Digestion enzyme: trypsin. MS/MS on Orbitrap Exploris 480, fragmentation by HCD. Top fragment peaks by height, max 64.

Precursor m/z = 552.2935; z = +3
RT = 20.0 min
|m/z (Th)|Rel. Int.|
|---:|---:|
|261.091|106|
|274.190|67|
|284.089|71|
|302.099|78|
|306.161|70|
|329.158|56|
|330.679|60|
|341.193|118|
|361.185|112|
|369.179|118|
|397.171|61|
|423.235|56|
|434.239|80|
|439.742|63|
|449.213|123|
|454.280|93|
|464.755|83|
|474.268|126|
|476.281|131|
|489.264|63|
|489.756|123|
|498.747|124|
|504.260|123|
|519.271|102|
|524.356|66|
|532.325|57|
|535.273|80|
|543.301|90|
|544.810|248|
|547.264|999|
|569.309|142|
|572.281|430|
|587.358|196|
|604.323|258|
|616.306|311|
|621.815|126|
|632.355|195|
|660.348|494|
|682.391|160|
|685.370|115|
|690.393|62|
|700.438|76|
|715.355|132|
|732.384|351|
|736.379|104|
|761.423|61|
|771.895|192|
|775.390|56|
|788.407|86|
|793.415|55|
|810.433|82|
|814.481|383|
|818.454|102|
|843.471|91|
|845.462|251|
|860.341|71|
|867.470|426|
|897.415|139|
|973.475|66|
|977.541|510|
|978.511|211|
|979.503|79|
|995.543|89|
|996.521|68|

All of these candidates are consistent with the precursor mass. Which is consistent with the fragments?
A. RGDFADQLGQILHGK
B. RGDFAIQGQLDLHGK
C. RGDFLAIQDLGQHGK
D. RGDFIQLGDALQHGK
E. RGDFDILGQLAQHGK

Which one? B, RGDFAIQGQLDLHGK.

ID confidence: 0.99
Assignments: 329.158 = b_3; 330.679 = b_6++; 341.193 = y_3; 434.239 = y_8++; 454.280 = y_4; 489.264 = y_9-H2O++; 489.756 = y_9-NH3++; 519.271 = a_5; 535.273 = b_10-NH3++; 547.264 = b_5; 569.309 = y_5; 632.355 = a_6; 660.348 = b_6; 682.391 = y_6; 788.407 = b_7; 793.415 = y_7-NH3; 867.470 = y_8; 978.511 = y_9-NH3; 995.543 = y_9